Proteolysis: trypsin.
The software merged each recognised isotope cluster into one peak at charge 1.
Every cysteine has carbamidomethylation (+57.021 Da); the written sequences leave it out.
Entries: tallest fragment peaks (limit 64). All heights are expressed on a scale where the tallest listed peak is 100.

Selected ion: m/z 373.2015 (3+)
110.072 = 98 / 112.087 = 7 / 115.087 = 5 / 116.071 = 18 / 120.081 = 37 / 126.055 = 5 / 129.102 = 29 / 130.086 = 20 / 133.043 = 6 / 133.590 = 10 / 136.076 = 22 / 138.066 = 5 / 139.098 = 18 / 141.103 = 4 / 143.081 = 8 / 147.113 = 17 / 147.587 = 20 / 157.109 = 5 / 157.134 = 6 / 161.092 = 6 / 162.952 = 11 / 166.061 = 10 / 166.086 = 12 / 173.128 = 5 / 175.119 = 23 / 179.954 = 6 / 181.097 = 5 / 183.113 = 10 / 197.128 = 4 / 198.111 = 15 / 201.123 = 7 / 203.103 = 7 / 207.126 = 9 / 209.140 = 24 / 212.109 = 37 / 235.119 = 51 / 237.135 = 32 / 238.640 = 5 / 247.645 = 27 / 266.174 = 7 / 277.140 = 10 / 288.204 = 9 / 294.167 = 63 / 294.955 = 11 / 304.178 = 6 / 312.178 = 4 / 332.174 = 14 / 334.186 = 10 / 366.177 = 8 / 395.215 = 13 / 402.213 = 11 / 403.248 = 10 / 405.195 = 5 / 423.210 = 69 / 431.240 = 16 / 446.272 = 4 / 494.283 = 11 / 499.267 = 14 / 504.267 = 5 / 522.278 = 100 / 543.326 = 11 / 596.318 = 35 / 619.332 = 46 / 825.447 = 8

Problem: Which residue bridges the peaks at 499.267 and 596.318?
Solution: The match is proline (P): gap 97.051, residue mass 97.053.

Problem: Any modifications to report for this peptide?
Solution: None to report.

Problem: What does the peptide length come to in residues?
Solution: Its length is 9 residues.

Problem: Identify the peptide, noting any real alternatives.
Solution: RHEVPPHVF
Est. probability: 0.99

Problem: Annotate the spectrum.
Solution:
* 110.072 = immonium H
* 112.087 = immonium R-NH3
* 120.081 = immonium F
* 147.587 = b2^2+
* 166.086 = y1
* 197.128 = VP internal
* 203.103 = b3-H2O^2+
* 207.126 = PH-CO internal
* 209.140 = HV-CO internal
* 212.109 = b3^2+
* 235.119 = PH internal
* 237.135 = HV internal
* 266.174 = a2
* 277.140 = b2-NH3
* 294.167 = b2
* 332.174 = PPH internal
* 334.186 = PHV internal
* 366.177 = HEV internal
* 395.215 = a3
* 402.213 = y3
* 405.195 = b3-H2O
* 423.210 = b3
* 431.240 = VPPH internal
* 494.283 = a4
* 499.267 = y4
* 504.267 = b4-H2O
* 522.278 = b4
* 596.318 = y5
* 619.332 = b5